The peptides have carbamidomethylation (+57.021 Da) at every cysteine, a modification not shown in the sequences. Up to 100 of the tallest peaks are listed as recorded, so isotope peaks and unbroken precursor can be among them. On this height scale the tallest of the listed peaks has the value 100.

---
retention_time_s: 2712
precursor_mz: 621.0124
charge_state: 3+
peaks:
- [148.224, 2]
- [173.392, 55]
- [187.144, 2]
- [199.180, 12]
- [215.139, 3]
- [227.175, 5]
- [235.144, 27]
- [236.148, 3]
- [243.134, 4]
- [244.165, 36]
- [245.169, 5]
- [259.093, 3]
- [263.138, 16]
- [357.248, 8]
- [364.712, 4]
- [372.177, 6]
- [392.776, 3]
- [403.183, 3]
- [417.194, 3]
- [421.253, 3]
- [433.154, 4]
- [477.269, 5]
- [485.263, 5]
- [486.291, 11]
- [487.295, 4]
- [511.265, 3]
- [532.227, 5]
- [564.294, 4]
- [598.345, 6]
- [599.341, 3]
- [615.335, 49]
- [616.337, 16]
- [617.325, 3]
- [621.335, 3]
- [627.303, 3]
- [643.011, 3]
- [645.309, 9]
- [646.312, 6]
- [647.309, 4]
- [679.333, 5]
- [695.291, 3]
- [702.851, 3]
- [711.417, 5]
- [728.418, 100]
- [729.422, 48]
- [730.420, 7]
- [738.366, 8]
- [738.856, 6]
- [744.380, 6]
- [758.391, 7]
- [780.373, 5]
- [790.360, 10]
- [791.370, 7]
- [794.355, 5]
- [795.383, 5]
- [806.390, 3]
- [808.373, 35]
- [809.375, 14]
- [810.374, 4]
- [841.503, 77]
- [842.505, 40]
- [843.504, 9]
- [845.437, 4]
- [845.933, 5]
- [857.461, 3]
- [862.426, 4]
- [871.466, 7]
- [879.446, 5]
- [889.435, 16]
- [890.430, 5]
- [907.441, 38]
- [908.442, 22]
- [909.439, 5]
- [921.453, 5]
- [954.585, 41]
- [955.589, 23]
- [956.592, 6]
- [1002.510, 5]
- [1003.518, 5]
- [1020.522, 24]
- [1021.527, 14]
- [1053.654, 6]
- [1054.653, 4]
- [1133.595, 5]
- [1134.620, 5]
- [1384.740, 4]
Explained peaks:
- 244.165: y2+ +PK
- 357.248: y3+ +L
- 486.291: y4+ +E
- 615.335: y5+ +E
- 728.418: y6+ +L
- 364.712: y6++
- 841.503: y7+ +L
- 421.253: y7++
- 954.585: y8+ +L
- 1053.654: y9+ +V
- 1384.740: y12+ +SDE
- 263.138: b2+ +YV
- 477.269: b4+ +LT
- 564.294: b5+ +S
- 679.333: b6+ +D
- 808.373: b7+ +E
- 907.441: b8+ +V
- 1020.522: b9+ +L
- 1133.595: b10+ +L
- 790.360: b7-H2O+
- 889.435: b8-H2O+
- 1002.510: b9-H2O+
- 235.144: a2+
- 780.373: a7+
- 879.446: a8+
- 187.144: internal LT-CO
- 199.180: internal LL-CO
- 215.139: internal LT
- 227.175: internal LL
- 243.134: internal LE
- 259.093: internal EE
- 372.177: internal LEE
- 417.194: internal LTSD
- 433.154: internal TSDE
- 236.148: a2+ M+1
- 245.169: y2+ M+1
- 487.295: y4+ M+1
- 616.337: y5+ M+1
- 729.422: y6+ M+1
- 730.420: y6+ M+2
- 791.370: b7-H2O+ M+1
- 809.375: b7+ M+1
- 810.374: b7+ M+2
- 842.505: y7+ M+1
- 843.504: y7+ M+2
- 890.430: b8-H2O+ M+1
- 908.442: b8+ M+1
- 909.439: b8+ M+2
- 955.589: y8+ M+1
- 956.592: y8+ M+2
- 1003.518: b9-H2O+ M+1
- 1021.527: b9+ M+1
- 1054.653: y9+ M+1
Suggested sequence: YVLTSDEVLLLEELPK
Estimated probability: 99%
PTMs: none
Elemental formula: C86H141N17O28
Calculated mass: 1860.0132 Da
Backbone bonds with an ion: 12 of 15
From protein: Dihydrolipoyl dehydrogenase (lpdG, A0A0D8FY79)
Protein's organism: Ferrimicrobium acidiphilum
Order taken from the database: Y1-V2, L3-T4, P15-K16

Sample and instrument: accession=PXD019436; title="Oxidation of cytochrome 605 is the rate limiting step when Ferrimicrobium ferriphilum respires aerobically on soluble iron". The specimen is from Ferrimicrobium acidiphilum DSM 19497. The digesting enzyme was trypsin. Instrument: Orbitrap Fusion, HCD.